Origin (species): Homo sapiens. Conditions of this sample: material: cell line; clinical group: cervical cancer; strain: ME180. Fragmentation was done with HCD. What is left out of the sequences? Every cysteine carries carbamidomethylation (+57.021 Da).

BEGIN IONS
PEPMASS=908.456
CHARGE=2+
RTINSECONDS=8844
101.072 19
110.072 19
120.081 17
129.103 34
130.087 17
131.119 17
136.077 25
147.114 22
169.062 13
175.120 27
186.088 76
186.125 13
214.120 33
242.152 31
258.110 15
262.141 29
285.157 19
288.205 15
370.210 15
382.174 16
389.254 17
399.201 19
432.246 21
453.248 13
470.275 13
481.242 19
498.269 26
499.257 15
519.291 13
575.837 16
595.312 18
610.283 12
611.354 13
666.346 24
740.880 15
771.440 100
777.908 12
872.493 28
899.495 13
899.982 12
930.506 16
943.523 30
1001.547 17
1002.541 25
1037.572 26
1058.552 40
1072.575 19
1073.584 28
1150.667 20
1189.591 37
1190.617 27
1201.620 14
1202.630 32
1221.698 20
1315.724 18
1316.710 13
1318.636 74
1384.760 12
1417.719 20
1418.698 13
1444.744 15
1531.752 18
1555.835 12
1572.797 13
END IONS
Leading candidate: GQVNVEMDATPGIDLTR (prob. 0.99)
Modifications: none | Formula: C75H126N22O28S | Monoisotopic mass: 1814.8833 Da | Bond coverage: 11 of 16 | From protein: Keratin, type I cytoskeletal 13 (KRT13, P13646) | Protein's organism: Homo sapiens | Measured neutral mass: 1814.897 Da
Marked peaks: Imm-Q 101.072, b2-NH3+ 169.062, y1+ 175.120, b2+ 186.088, int. VN-CO 186.125, int. VN 214.120, b3+ 285.157, b4-NH3+ 382.174, y3+ 389.254, b4+ 399.201, a5+ 470.275, b5-NH3+ 481.242, b5+ 498.269, b6-NH3+ 610.283, y7+ 771.440, y8+ 872.493, y9+ 943.523, y10+ 1058.552, y11+ 1189.591, y12+ 1318.636, y13+ 1417.719, y14+ 1531.752